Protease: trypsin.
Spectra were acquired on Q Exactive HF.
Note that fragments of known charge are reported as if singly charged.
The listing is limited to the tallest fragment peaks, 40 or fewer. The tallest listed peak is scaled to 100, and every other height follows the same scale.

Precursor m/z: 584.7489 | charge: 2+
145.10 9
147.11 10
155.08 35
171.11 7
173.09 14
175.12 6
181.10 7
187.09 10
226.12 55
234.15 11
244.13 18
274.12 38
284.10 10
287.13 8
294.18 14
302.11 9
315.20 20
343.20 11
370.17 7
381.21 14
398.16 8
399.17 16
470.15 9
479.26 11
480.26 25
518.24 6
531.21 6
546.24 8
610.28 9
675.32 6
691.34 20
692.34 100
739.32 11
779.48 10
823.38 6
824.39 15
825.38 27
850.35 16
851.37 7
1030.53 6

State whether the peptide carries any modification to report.
Modifications to report: none.

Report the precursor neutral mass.
1167.483 Da, i.e. (m/z − 1.00728) × 2.

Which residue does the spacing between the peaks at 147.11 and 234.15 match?
The residue mass of serine (S) is 87.03, which matches the gap of 87.04.

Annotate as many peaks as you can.
147.11 = y1 +K, 234.15 = y2 +S, 381.21 = y3 +F, 610.28 = y5 +ND, 739.32 = y6 +E, 370.17 = y6(2+), 302.11 = b2 +DW, 850.35 = y7-NH3, 284.10 = b2-H2O, 274.12 = a2

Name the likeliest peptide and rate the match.
DWQENDFSK - 99%

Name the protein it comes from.
Acetyl-CoA carboxylase 1 (ACACA, Q13085), residues 268 to 276.

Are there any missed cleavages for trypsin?
Zero missed sites.

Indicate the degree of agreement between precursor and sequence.
The mass error is 0.0 ppm, as the calculated m/z is 584.7489.

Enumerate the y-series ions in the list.
y1, y2, y3, y5 and y6.